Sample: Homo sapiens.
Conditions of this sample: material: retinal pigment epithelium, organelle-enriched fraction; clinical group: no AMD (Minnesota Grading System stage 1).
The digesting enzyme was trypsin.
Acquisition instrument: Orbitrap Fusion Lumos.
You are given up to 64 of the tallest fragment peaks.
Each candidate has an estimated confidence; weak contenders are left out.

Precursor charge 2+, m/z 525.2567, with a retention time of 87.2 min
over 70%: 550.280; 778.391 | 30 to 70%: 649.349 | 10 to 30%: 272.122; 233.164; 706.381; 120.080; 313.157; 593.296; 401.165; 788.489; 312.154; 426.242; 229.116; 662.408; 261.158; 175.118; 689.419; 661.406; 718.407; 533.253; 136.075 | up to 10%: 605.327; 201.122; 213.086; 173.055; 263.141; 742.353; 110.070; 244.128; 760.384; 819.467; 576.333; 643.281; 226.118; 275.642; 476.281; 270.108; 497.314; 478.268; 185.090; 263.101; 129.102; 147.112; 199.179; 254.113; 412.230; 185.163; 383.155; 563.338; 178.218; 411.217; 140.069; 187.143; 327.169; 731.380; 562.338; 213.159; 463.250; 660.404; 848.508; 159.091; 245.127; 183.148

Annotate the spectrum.
- 550.280: y4
- 778.391: y6
- 649.349: y5
- 272.122: b3
- 120.080: F immonium
- 401.165: b4
- 229.116: int. VE
- 175.118: y1
- 533.253: y4-NH3
- 201.122: int. VE-CO
- 173.055: b2
- 244.128: a3
- 760.384: y6-H2O
- 275.642: y4^2
- 254.113: b3-H2O
- 383.155: b4-H2O
- 245.127: int. PF

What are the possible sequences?
DGVEVPFMR
Est. probability: 0.99